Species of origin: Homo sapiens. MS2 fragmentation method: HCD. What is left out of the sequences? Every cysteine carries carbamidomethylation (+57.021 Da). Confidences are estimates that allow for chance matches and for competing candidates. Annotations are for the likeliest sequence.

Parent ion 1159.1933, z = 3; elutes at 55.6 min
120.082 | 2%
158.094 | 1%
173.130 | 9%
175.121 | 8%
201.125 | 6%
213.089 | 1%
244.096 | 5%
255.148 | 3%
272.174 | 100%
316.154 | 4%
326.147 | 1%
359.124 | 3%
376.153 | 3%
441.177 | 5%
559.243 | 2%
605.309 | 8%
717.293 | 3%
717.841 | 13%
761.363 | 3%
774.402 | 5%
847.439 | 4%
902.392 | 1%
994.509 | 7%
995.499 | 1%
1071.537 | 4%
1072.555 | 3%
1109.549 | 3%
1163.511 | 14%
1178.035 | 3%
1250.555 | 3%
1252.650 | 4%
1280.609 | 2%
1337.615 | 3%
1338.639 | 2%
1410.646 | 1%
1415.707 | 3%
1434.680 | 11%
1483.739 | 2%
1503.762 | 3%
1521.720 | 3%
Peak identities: 120.082 -> F immonium | 158.094 -> y1-17 | 173.130 -> a2 | 175.121 -> y1 | 201.125 -> b2 | 213.089 -> int(DP) | 244.096 -> int(DQ) | 255.148 -> y2-17 | 272.174 -> y2 | 316.154 -> b3 | 326.147 -> int(PGGN) | 359.124 -> int(DQD) | 441.177 -> int(PGGND) | 559.243 -> b5 | 605.309 -> y5 | 717.841 -> y13^2+ | 761.363 -> y14^2+ | 847.439 -> y7 | 994.509 -> y8 | 1109.549 -> y9 | 1280.609 -> y11 | 1337.615 -> y12 | 1434.680 -> y13 | 1521.720 -> y14
Call: SLDQDSFDTIHFFGNETSPGGNDFEIFADPR (confidence 0.90)
Formula: C154H215N39O54
Calculated monoisotopic mass: 3474.5277 Da
Precursor mass error: +8.7 ppm
Intensity explained: 79%
Bonds covered: 13 of 30
Species: Homo sapiens
Measured neutral mass: 3474.558 Da
Order taken from the database: S1-L2, Q4-D5, S6-T17, G21-N22, E25-I26, F27-D29